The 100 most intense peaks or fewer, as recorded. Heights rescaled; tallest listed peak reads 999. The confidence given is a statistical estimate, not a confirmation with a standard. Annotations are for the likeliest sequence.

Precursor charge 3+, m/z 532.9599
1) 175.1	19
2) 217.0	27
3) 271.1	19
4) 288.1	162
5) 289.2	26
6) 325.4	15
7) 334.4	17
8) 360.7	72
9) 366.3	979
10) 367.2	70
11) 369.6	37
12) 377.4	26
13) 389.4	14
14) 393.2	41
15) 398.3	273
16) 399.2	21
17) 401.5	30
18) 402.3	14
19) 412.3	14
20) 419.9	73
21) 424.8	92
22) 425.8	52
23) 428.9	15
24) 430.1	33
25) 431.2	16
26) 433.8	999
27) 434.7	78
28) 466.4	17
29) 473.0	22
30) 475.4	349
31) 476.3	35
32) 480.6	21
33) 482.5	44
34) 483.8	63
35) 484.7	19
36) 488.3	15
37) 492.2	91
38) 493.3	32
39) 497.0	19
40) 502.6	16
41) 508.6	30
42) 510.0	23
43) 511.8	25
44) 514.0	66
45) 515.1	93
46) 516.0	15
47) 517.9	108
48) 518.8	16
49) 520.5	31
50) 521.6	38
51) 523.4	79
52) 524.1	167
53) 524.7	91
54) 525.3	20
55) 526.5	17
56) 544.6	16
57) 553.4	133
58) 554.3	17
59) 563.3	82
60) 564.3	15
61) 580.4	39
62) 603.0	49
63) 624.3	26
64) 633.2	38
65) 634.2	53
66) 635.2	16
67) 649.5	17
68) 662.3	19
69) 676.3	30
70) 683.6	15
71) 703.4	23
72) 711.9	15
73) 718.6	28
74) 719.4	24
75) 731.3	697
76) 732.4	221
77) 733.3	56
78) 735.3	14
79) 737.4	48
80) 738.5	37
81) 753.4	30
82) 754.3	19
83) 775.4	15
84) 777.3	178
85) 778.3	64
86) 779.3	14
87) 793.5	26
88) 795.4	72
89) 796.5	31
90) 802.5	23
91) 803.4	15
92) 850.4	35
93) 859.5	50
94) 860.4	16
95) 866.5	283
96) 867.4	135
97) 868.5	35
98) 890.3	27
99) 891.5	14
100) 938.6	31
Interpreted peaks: 366.3 y7++, 393.2 y3+, 398.3 b9++, 424.8 b10-H2O++, 433.8 b10++, 492.2 y4+, 493.3 y4+ 13C, 517.9 b12++, 553.4 b13++, 563.3 y5+, 564.3 y5+ 13C, 580.4 b6+, 634.2 y6+, 635.2 y6+ 13C, 731.3 y7+, 732.4 y7+ 13C, 777.3 b9-H2O+, 778.3 b9-H2O+ 13C, 795.4 b9+, 796.5 b9+ 13C, 802.5 y8+, 803.4 y8+ 13C, 859.5 y9+, 860.4 y9+ 13C, 866.5 b10+, 867.4 b10+ 13C
Call: RPAAALSAGAPAAVM[Oxidation]AR (0.99)
Intensity explained: 62% | Cleavages seen: 8 of 16 | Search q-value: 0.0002 | Observed mass: 1595.858 Da

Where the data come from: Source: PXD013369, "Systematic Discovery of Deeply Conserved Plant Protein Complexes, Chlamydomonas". organism=Chlamydomonas reinhardtii. The peptides result from digestion with trypsin. Fragment m/z values are accurate only to about 0.5.